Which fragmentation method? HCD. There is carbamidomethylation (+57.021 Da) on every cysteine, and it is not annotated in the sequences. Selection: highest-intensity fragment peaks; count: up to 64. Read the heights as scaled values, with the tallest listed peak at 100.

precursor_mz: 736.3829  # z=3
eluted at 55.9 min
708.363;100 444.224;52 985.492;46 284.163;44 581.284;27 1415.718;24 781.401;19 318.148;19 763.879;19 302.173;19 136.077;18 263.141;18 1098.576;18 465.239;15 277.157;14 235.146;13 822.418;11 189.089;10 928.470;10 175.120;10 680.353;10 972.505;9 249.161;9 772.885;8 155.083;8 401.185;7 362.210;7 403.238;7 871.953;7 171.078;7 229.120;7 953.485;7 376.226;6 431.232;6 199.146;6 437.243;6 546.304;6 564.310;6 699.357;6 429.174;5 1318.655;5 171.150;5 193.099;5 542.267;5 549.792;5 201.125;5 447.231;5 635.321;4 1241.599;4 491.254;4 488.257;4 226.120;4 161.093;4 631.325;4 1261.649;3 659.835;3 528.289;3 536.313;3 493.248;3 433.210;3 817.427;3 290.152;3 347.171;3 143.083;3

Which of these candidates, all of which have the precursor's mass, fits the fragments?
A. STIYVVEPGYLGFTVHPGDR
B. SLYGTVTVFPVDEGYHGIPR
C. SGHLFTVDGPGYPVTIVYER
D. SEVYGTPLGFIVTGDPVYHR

A

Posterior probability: 0.99
Interpreted peaks: y1 = 175.120, y2 = 290.152, y3 = 347.171, y4 = 444.224, y5 = 581.284, y6 = 680.353, y7 = 781.401, y8 = 928.470, y9 = 985.492, y9++ = 493.248, y10 = 1098.576, y10++ = 549.792, y11 = 1261.649, y11++ = 631.325, y12 = 1318.655, y12++ = 659.835, y13 = 1415.718, y13++ = 708.363, y14++ = 772.885, y15++ = 822.418, y16++ = 871.953, y17++ = 953.485, b2 = 189.089, b3 = 302.173, b4 = 465.239, b5 = 564.310, y13-H2O++ = 699.357, y14-H2O++ = 763.879, b2-H2O = 171.078, b3-H2O = 284.163, b4-H2O = 447.231, a2 = 161.093, a4 = 437.243, a5 = 536.313, internal-PG = 155.083, internal-VV-CO = 171.150, internal-VV = 199.146, internal-TV = 201.125, internal-VE = 229.120, internal-YV-CO = 235.146, internal-IY-CO = 249.161, internal-YV = 263.141, internal-IY = 277.157, internal-PGY = 318.148, internal-YVV = 362.210, internal-IYV = 376.226, internal-PGYL = 431.232, internal-PGYLG = 488.257, internal-YVVE = 491.254, internal-PGYLGF = 635.321, immonium Y = 136.077